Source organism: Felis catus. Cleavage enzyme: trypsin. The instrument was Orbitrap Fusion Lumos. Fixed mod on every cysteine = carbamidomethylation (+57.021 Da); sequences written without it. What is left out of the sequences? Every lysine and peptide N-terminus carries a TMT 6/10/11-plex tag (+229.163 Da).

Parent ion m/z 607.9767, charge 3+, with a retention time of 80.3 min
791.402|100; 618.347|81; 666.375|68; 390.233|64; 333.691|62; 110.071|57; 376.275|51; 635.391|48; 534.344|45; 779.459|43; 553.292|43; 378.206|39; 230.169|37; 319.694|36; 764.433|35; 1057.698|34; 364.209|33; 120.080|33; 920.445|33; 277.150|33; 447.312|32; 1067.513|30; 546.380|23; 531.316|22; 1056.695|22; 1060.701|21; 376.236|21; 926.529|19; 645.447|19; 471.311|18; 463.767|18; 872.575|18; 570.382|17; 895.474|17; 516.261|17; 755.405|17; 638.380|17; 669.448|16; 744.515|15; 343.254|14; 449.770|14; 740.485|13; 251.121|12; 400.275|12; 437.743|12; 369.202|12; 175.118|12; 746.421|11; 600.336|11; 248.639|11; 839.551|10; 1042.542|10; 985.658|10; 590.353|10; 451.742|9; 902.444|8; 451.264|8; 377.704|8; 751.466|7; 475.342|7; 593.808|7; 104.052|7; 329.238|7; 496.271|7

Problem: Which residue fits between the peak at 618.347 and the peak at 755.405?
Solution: Gap: 137.058 | Match: histidine (H) | Residue mass: 137.059

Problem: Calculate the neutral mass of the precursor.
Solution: Neutral mass = 3 × (m/z − 1.00728) = 1820.908 Da.

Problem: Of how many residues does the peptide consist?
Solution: 13 residues.

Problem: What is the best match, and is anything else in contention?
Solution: VAMSHFEPNEYIR (secure)

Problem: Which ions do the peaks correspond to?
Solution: [(175.118, "y1"), (451.264, "y3"), (791.402, "y6"), (920.445, "y7"), (1067.513, "y8"), (329.238, "b1"), (400.275, "b2"), (531.316, "b3"), (618.347, "b4"), (755.405, "b5"), (378.206, "b5++"), (451.742, "b6++"), (516.261, "b7++"), (600.336, "b4-H2O"), (369.202, "b5-H2O++"), (590.353, "a4"), (104.052, "immonium M"), (110.071, "immonium H"), (120.080, "immonium F"), (230.169, "cleaved tag")]
Likely also present: EHGLIFMETSAK (3+), giving y1 376.275, y2 447.312, b2 496.271, y3 534.344, b3 553.292, y4 635.391, b4 666.375, y5 764.433, b5 779.459, y6 895.474, b6 926.529, y7 1042.542